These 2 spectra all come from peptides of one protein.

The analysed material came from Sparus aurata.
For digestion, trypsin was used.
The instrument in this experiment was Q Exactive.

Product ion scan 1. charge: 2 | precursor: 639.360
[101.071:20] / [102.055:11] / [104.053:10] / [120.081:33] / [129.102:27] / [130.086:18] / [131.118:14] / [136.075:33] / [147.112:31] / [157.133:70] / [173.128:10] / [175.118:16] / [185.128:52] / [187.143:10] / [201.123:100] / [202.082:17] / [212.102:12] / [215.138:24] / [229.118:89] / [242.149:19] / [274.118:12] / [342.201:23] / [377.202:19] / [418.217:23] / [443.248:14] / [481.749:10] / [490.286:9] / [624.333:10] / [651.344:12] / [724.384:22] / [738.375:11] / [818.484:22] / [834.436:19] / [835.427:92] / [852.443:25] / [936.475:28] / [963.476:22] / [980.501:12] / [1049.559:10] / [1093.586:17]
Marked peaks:
157.13	a2
185.13	b2
120.08	imm. F
147.11	y1
129.10	y1-H2O
852.44	y7
215.14	int(LT)
724.38	y6
963.48	y8-NH3
101.07	imm. Q
834.44	y7-H2O
242.15	int(LQ)
377.20	y3
130.09	y1-NH3
1093.59	y9
980.50	y8
102.06	imm. E
187.14	int(LT-CO)
481.75	y8-H2O²⁺
624.33	b6-NH3
490.29	y4
Ranking:
#1 AILQQSFLTEK - confident, 99%
Another precursor seems to contribute: DLLTPNTFQTK/2 at m/z 639.34, with b2 229.12, b3 342.20, b4 443.25, y6 738.38, y7 835.43, y8 936.48, y9 1049.56

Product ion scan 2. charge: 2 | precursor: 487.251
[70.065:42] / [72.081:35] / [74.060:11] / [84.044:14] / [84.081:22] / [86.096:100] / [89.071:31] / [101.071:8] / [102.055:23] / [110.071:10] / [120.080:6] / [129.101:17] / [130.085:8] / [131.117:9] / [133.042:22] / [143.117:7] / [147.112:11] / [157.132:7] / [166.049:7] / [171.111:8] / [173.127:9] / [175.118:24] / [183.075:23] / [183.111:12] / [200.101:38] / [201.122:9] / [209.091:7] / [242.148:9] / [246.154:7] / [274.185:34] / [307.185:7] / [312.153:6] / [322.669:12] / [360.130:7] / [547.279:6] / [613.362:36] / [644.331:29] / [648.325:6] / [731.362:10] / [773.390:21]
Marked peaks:
86.10	imm. L/I
70.07	imm. P
72.08	imm. V
274.19	y2
644.33	y6
175.12	y1
102.06	imm. E
84.04	imm. E-H2O
183.11	b2-H2O
322.67	y6²⁺
74.06	imm. T
173.13	a2
201.12	b2
312.15	b3-H2O
547.28	y5
Ranking:
#1 LSEPTGDVR - confident, 99%

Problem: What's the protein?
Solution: Plectin (pleca, A0A671YRC3).